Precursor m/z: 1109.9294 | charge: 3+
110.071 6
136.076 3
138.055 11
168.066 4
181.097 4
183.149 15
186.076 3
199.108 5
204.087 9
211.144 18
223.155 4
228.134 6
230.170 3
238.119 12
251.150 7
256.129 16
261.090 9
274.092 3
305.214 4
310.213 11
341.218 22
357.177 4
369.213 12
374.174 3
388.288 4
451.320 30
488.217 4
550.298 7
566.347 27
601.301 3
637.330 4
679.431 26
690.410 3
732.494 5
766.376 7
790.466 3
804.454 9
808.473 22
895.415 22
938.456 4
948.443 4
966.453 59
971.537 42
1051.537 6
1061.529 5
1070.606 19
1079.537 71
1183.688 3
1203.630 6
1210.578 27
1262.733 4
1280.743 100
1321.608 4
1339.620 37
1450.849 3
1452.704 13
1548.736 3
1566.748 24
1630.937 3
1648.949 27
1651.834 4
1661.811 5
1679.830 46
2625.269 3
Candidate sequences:
  HLEGLSEEAIMELNLPTGIPIVYELDK[TMTpro] [99%]
Modified residues: a TMTpro tag on K27; Chemical formula: C144[13C]7H244N32[15N]2O47S; Mass error: +0.6 ppm; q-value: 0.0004; From protein: Phosphoglycerate mutase 1 (Pgam1, P25113); Residues: 196-222; Species: Rattus norvegicus; Observed mass: 3326.766 Da
Labelled peaks:
y1+ +K[TMTpro]: 451.320
y2+ +D: 566.347
y3+ +L: 679.431
y4+ +E: 808.473
y5+ +Y: 971.537
y6+ +V: 1070.606
y7+ +I: 1183.688
y8+ +P: 1280.743
y10+ +GI: 1450.849
y12+ +PT: 1648.949
b2+ +HL: 251.150
b5+ +EGL: 550.298
b6+ +S: 637.330
b7+ +E: 766.376
b8+ +E: 895.415
b9+ +A: 966.453
b10+ +I: 1079.537
b11+ +M: 1210.578
b12+ +E: 1339.620
b13+ +L: 1452.704
b14+ +N: 1566.748
b15+ +L: 1679.830
y4-H2O+: 790.466
y8-H2O+: 1262.733
y12-H2O+: 1630.937
b9-H2O+: 948.443
b10-H2O+: 1061.529
b12-H2O+: 1321.608
b14-H2O+: 1548.736
b15-H2O+: 1661.811
a2+: 223.155
a9+: 938.456
a10+: 1051.537
a15+: 1651.834
int. PT-H2O: 181.097
int. LP-CO: 183.149
int. PT: 199.108
int. LP: 211.144
int. LN: 228.134
int. PTG-H2O: 238.119
int. PTG: 256.129
int. ME: 261.090
int. PIV: 310.213
int. LNL: 341.218
int. ELN: 357.177
int. LPTG: 369.213
int. IME: 374.174
int. MELN: 488.217
Imm-H: 110.071
Imm-Y: 136.076
whole tag: 305.214

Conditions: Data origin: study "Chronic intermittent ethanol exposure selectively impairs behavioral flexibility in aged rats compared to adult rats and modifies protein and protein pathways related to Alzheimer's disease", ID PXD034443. The sample derives from Rattus norvegicus. Sample conditions: material: hippocampus; time: young adult (8 weeks old at start); tmt mix: ethanol gavage and water gavage rats; fraction: 21. Cleaved with trypsin. The instrument used was Q Exactive HF.